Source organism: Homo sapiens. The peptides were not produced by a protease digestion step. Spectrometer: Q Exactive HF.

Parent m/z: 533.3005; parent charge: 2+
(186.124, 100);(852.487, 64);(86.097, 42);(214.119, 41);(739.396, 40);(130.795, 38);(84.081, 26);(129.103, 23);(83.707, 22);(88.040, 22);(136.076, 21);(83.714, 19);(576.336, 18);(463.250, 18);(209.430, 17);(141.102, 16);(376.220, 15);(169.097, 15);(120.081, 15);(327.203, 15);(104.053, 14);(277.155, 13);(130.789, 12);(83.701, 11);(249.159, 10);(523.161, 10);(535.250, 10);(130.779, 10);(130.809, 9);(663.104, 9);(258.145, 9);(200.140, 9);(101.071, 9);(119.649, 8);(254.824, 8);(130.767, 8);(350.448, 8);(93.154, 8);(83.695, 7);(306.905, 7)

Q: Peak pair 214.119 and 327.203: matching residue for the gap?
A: Difference 113.084, in line with leucine or isoleucine (L/I) (residue mass 113.084).

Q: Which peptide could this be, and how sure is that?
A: NVLYISTQK
Probability: 0.99
Close rivals: nothing close

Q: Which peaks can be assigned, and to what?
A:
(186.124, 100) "a2";(852.487, 64) "y7";(86.097, 42) "imm L/I";(214.119, 41) "b2";(739.396, 40) "y6";(130.795, 38) "n/a";(84.081, 26) "imm K-NH3";(129.103, 23) "y1-H2O";(83.707, 22) "n/a";(88.040, 22) "n/a";(136.076, 21) "imm Y";(83.714, 19) "n/a";(576.336, 18) "y5";(463.250, 18) "y4";(209.430, 17) "n/a";(141.102, 16) "n/a";(376.220, 15) "y3";(169.097, 15) "n/a";(120.081, 15) "n/a";(327.203, 15) "b3";(104.053, 14) "n/a";(277.155, 13) "internal LY";(130.789, 12) "n/a";(83.701, 11) "n/a";(249.159, 10) "internal LY-CO";(523.161, 10) "n/a";(535.250, 10) "n/a";(130.779, 10) "n/a";(130.809, 9) "n/a";(663.104, 9) "n/a";(258.145, 9) "y2-NH3";(200.140, 9) "n/a";(101.071, 9) "imm Q";(119.649, 8) "n/a";(254.824, 8) "n/a";(130.767, 8) "n/a";(350.448, 8) "n/a";(93.154, 8) "n/a";(83.695, 7) "n/a";(306.905, 7) "n/a"

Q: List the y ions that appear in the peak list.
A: y3, y4, y5, y6 and y7.

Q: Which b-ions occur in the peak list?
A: b2 and b3.

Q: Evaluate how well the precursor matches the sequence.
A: Theoretical m/z = 533.3006, thus error = -0.2 ppm.

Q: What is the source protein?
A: U6 snRNA-associated Sm-like protein LSm6 (LSM6, P62312), residues 69 to 77.